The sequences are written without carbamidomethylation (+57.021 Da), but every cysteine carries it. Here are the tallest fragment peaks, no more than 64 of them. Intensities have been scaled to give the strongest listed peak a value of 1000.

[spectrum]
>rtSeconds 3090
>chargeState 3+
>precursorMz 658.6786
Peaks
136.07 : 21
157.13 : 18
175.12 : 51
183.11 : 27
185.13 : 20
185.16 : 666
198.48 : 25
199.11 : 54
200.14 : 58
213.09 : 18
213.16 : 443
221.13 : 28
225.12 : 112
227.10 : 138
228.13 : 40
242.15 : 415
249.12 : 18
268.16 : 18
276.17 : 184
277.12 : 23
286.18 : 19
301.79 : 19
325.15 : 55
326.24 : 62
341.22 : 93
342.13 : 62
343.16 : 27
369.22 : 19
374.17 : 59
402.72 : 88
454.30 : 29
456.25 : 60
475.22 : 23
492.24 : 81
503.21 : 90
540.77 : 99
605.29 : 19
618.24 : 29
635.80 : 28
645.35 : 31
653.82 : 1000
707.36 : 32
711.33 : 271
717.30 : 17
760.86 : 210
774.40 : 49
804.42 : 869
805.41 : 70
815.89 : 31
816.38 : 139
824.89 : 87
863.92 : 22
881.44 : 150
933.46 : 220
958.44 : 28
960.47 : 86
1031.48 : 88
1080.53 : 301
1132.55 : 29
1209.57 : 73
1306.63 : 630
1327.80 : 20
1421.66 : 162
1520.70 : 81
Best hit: LVLQVDPEFEPSKSETR
Chance of being right: 99%
Alternative assignments: -
Modifications: none
Matched intensity: 89%
Bond coverage: 13 of 16
Measured neutral mass: 1973.014 Da
Residues the ladder does not order: L1-V2, S12-K13, S14-E15
Peak labels: y1 = 175.12, y2 = 276.17, y4 = 492.24, y6 = 707.36, y7 = 804.42, y7^2 = 402.72, y8 = 933.46, y9 = 1080.53, y9^2 = 540.77, y10 = 1209.57, y10^2 = 605.29, y11 = 1306.63, y11^2 = 653.82, y12 = 1421.66, y12^2 = 711.33, y13 = 1520.70, y13^2 = 760.86, y14^2 = 824.89, y15^2 = 881.44, b2 = 213.16, b3 = 326.24, b4 = 454.30, y4-17 = 475.22, y14-18^2 = 815.89, y14-17^2 = 816.38, a2 = 185.16, int(PE-28) = 199.11, int(QV-28) = 200.14, int(DP) = 213.09, int(PE) = 227.10, int(QV) = 228.13, int(LQ) = 242.15, int(EF-28) = 249.12, int(EF) = 277.12, int(VLQ) = 341.22, int(DPE) = 342.13, int(QVD) = 343.16, int(PEF) = 374.17, int(LQVD) = 456.25, int(PEFE) = 503.21

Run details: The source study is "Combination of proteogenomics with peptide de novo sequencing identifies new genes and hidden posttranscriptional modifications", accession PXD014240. Species: Sordaria macrospora. Sample conditions: strain: R19027 (wild type); genotype: wild type; genome: PRJNA391581; material: mycelium; time: 7 days; medium: BMM liquid medium; method: trypsin digestion, pH 8. Protease: trypsin.